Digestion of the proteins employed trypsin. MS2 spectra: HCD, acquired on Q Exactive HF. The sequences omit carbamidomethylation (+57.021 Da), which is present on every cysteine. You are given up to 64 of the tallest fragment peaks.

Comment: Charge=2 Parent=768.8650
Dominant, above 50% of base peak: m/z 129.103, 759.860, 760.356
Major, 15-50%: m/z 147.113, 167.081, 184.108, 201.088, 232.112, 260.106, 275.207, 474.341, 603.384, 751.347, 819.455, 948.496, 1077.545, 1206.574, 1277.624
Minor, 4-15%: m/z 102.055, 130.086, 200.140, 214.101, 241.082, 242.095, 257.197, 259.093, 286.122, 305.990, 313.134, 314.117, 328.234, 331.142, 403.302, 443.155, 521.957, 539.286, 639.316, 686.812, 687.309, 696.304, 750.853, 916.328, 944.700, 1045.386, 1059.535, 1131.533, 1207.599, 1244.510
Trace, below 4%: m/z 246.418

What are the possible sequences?
QMAEEETDEAKKK [confident]

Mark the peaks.
147.113 (y1) | 275.207 (y2) | 403.302 (y3) | 474.341 (y4) | 603.384 (y5) | 819.455 (y7) | 948.496 (y8) | 1077.545 (y9) | 1206.574 (y10) | 1277.624 (y11) | 639.316 (y11^2+) | 260.106 (b2) | 331.142 (b3) | 129.103 (y1-H2O) | 130.086 (y1-NH3) | 257.197 (y2-H2O) | 1059.535 (y9-H2O) | 242.095 (b2-H2O) | 313.134 (b3-H2O) | 314.117 (b3-NH3) | 443.155 (b4-NH3) | 916.328 (b8-H2O) | 1045.386 (b9-H2O) | 1244.510 (b11-H2O) | 686.812 (b12-H2O^2+) | 687.309 (b12-NH3^2+) | 232.112 (a2) | 759.860 (parent-H2O^2+) | 760.356 (parent-NH3^2+) | 200.140 (int AK) | 201.088 (int AE) | 241.082 (int EE-H2O) | 259.093 (int EE) | 328.234 (int AKK) | 102.055 (imm(E))

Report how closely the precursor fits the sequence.
The error is +1.1 ppm, given a calculated m/z of 768.8641.